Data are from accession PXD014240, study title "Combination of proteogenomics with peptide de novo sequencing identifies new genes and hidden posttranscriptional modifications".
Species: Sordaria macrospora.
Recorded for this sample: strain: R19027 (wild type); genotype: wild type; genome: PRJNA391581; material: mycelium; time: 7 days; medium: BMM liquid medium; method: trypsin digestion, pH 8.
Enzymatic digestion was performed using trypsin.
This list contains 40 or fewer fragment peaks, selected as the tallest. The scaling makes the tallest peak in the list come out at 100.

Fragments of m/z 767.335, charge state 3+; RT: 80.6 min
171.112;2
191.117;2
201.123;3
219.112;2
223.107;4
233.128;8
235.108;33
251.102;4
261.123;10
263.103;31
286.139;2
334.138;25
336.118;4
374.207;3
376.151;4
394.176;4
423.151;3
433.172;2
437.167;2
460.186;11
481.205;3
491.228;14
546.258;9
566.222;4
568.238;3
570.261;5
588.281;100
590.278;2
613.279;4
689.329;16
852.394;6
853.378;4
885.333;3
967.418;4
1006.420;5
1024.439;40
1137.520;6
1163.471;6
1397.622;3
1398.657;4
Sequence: DFAFSYGDPYIGDYTPPSC(cam)K (prob. 0.99)
Elemental formula: C106H142N22O34S
Theoretical neutral mass: 2298.9780 Da
Share of listed intensity explained: 91%
Bonds covered: 13 of 19
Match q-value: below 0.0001
From protein: Peptide N-acetyl-beta-D-glucosaminyl asparaginase amidase A N-terminal domain-containing protein (SMACR_08359, A0A8S8ZKQ0)
Protein's organism: Sordaria macrospora
Precursor neutral mass: 2298.983 Da
Peak assignments: 171.11 -> int(IG) | 191.12 -> int(FA-CO) | 219.11 -> int(FA) | 223.11 -> int(SY-CO) | 233.13 -> int(PY-CO) | 235.11 -> a2 | 251.10 -> int(SY) | 261.12 -> int(PY) | 263.10 -> b2 | 286.14 -> int(IGD) | 334.14 -> b3 | 336.12 -> int(YGD) | 374.21 -> int(PYI) | 376.15 -> int(DPY) | 394.18 -> y3 | 423.15 -> int(SYGD) | 433.17 -> int(YGDP) | 437.17 -> int(GDYT) | 481.21 -> b4 | 491.23 -> y4 | 546.26 -> int(PYIGD) | 568.24 -> b5 | 588.28 -> y5 | 689.33 -> y6 | 852.39 -> y7 | 885.33 -> b8-H2O | 967.42 -> y8 | 1006.42 -> y9-H2O | 1024.44 -> y9 | 1137.52 -> y10 | 1163.47 -> b10 | 1397.62 -> y12